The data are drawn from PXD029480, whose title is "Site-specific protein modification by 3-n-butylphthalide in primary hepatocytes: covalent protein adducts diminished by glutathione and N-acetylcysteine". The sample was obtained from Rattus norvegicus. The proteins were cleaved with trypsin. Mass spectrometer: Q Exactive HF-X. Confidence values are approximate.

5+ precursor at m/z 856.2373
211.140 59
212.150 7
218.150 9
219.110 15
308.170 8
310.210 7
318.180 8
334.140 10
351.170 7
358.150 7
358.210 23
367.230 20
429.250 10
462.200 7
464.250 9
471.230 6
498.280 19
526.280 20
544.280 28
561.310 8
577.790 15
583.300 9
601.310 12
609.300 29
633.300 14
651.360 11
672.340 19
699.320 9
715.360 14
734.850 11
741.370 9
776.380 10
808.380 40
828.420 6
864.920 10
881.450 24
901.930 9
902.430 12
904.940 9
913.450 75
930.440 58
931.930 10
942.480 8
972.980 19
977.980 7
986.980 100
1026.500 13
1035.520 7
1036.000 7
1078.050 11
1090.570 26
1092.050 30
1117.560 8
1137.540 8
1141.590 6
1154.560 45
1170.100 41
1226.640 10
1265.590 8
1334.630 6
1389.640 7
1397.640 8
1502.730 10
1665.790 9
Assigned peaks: y2+ +AK = 218.150, y4+ +M(+15.99)V = 464.250, y5+ +H = 601.310, y6+ +N = 715.360, y8+ +NI = 942.480, y10+ +PD = 1154.560, y10++ = 577.790, y12+ +DQ = 1397.640, y12++ = 699.320, y13++ +A = 734.850, y14++ +F = 808.380, y15++ +L = 864.920, y16++ +P = 913.450, y16+++ = 609.300, b2+ +AF = 219.110, b3+ +V = 318.180, b5+ +AH = 526.280, b6+ +G = 583.300, b8+ +GT = 741.370, b11+ +N(+0.98)GI = 1026.500, b14+ +YEA = 1389.640, b15+ +I = 1502.730, b16+ +Y = 1665.790, b17++ +H = 901.930, b18++ +G = 930.440, b19++ +I = 986.980, b20++ +P = 1035.520, b21++ +I = 1092.050, b22++ +V = 1141.590, b23++ +G = 1170.100, b24++ +I = 1226.640, y6-CH4SO+ = 651.360, y10-CH4SO+ = 1090.570, y10-NH3+ = 1137.540, y11-NH3+ = 1265.590, y11-NH3++ = 633.300, y14-CH4SO++ = 776.380, y16-CH4SO++ = 881.450, y16-NH3++ = 904.940, b19-H2O++ = 977.980, a5+ = 498.280, int VAH = 308.170, int PIV = 310.210, int FAD = 334.140, int YHG = 358.150, int PLF = 358.210, int PLFA = 429.250, int FADQ = 462.200, int PLFAD = 544.280, int PLFADQ = 672.340, b17++ iso1 = 902.430
Best match: AFVAHGGTN(+0.98)GIYEAIYHGIPIVGIPLFADQPDNINHM(+15.99)VAK (confidence 95%)
PTMs: deamidation on N9 and oxidation on M37 | Formula: C196H294N50O56S | Mass error: +2.0 ppm | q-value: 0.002 | Organism: Rattus norvegicus | Neutral mass: 4276.150 Da | Order not fixed by the main ion series: A1-F2, A4-H5, G7-T8, N9-I11, Y12-A14, D29-Q30, P31-D32, N33-I34, M37-V38, A39-K40